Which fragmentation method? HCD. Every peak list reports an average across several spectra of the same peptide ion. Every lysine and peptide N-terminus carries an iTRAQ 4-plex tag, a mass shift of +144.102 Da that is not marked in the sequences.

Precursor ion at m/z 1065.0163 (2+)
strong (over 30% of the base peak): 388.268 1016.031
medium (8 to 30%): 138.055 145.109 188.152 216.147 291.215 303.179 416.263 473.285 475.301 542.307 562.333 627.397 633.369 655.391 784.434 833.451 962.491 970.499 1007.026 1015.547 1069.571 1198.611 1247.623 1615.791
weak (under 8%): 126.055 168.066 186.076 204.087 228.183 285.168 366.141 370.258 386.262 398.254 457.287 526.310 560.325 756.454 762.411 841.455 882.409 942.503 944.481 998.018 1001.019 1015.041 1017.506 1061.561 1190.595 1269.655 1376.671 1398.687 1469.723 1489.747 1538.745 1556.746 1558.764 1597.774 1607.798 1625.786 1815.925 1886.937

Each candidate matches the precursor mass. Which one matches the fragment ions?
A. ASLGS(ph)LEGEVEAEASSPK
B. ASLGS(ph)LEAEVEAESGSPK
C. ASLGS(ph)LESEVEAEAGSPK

A.

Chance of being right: 0.99
Fragment assignments: 145.11: whole tag | 188.15: a1 | 216.15: b1 | 285.17: b2-H2O | 291.22: y1 | 303.18: b2 | 370.26: y2-H2O | 388.27: y2 | 398.25: b3-H2O | 416.26: b3 | 457.29: y3-H2O | 473.29: b4 | 475.30: y3 | 542.31: b5-H3PO4 | 562.33: y4 | 633.37: y5 | 655.39: b6-H3PO4 | 762.41: y6 | 784.43: b7-H3PO4 | 833.45: y7 | 841.46: b8-H3PO4 | 882.41: b7 | 944.48: y8-H2O | 962.49: y8 | 970.50: b9-H3PO4 | 1016.03: p-H3PO4^2 | 1061.56: y9 | 1069.57: b10-H3PO4 | 1190.60: y10 | 1198.61: b11-H3PO4 | 1247.62: y11 | 1269.66: b12-H3PO4 | 1376.67: y12 | 1398.69: b13-H3PO4 | 1469.72: b14-H3PO4 | 1489.75: y13 | 1556.75: b15-H3PO4 | 1558.76: y14-H3PO4 | 1615.79: y15-H3PO4 | 1815.93: y17-H3PO4